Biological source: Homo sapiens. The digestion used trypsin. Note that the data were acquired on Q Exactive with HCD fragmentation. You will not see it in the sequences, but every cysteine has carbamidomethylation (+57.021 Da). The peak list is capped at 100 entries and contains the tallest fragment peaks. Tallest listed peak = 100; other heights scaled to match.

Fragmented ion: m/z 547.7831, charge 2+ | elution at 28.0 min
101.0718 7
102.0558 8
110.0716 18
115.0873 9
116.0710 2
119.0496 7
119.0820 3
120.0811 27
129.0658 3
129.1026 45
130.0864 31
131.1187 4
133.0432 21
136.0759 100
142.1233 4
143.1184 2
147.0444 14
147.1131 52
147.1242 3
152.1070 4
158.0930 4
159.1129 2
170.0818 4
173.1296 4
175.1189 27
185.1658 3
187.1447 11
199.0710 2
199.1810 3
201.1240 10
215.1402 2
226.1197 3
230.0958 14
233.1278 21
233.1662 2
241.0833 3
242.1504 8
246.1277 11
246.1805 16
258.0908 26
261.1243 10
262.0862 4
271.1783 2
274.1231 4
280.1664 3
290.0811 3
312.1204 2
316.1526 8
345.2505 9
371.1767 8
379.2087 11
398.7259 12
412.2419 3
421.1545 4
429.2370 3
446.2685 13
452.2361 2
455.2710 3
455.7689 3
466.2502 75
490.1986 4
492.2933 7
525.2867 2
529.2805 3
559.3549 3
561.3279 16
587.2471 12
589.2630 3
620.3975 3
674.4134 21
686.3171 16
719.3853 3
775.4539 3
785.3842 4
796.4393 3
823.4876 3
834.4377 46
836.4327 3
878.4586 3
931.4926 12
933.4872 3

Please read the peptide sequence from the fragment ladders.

A neutral mass of 1093.552 Da follows from the precursor at m/z 547.7831 with charge 2+.

From the C-terminus, the y series, with water plus one proton (19.018) as its origin:
y1 147.1131: +128.0953 = K
y2 246.1805: +99.0674 = V
y3 345.2505: +99.0700 = V
y5 561.3279: +216.0774 = a gap consistent with D + T, or E + S
y6 674.4134: +113.0855 = L/I
y7 834.4377: +160.0243 = C(+57.02)
y8 931.4926: +97.0549 = P
Last y ion to MH+: 163.07 = Y

The b ladder begins at 1.007 (a proton) and is read from the N-terminus:
b2 261.1243: +260.1170 = a gap consistent with L/I + M(+15.99), or P + Y
b3 421.1545: +160.0302 = C(+57.02)

Reading, N- to C-terminus: YPCL<216.0774>VVK (unresolved stretches are given as masses). L is written for L/I.

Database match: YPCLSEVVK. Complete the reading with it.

Gap 216.0774 -> SE (216.075)
Calculated mass 1093.548 Da; observed 1093.552 Da.

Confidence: 99%
Labelled peaks:
imm(Y): 136.0759
y8++: 466.2502
y1: 147.1131
y7: 834.4377
y1-H2O: 129.1026
y1-NH3: 130.0864
int(PC): 258.0908
y6: 674.4134
a2: 233.1278
imm(C(cam)): 133.0432
y5: 561.3279
y2: 246.1805
int(PCLSEV): 686.3171
int(PC-CO): 230.0958
y8: 931.4926
int(PCLSE): 587.2471
int(CL-CO): 246.1277
int(LS): 201.1240
b2: 261.1243
y3: 345.2505
int(PCL): 371.1767
int(SEV): 316.1526
imm(E): 102.0558
b3: 421.1545
int(CL): 274.1231
int(CLSE): 490.1986
int(LS-CO): 173.1296
int(LSEV): 429.2370